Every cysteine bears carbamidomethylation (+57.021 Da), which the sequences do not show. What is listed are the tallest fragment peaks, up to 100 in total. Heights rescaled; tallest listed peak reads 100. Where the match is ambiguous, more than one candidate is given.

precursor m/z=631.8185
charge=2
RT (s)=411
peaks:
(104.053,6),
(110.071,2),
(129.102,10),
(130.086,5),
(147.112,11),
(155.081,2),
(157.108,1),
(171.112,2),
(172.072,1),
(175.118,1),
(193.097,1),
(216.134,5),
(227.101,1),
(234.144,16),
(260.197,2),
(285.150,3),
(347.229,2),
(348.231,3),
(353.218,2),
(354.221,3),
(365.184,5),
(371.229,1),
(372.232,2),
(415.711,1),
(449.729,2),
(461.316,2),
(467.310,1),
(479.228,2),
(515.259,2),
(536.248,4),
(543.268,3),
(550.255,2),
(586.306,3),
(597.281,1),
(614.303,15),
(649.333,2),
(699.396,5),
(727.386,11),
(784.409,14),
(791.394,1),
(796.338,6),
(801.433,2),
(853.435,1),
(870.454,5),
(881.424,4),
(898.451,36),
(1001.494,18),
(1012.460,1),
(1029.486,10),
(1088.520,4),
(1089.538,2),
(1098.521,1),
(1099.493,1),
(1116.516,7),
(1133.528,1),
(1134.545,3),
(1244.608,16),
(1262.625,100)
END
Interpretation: REWAALGNMSK (99%)
Modifications: none; Calculated monoisotopic mass: 1261.6237 Da; Share of listed intensity explained: 83%; Precursor neutral mass: 1261.622 Da; Order not shown by the fragments: R1-A4
Annotation: imm. M 104.05; y1-H2O 129.10; y1-NH3 130.09; y1 147.11; internal LG 171.11; internal GN 172.07; y2-H2O 216.13; y2 234.14; y3 365.18; b8 2+ 449.73; y4 479.23; y5 536.25; b4 543.27; b10-NH3 2+ 550.26; a5 586.31; b5-NH3 597.28; b5 614.30; y6 649.33; a6 699.40; b6 727.39; b7 784.41; a8 870.45; b8-NH3 881.42; b8 898.45; a9 1001.49; b9-NH3 1012.46; b9 1029.49; y10-H2O 1088.52; b10-H2O 1098.52; b10-NH3 1099.49; b10 1116.52; p 1262.63

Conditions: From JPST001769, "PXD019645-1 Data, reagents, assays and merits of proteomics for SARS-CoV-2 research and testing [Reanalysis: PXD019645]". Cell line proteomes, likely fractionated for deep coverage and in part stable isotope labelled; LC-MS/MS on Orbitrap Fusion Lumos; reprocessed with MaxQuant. Digested with trypsin. Instrument of acquisition: Orbitrap Fusion Lumos.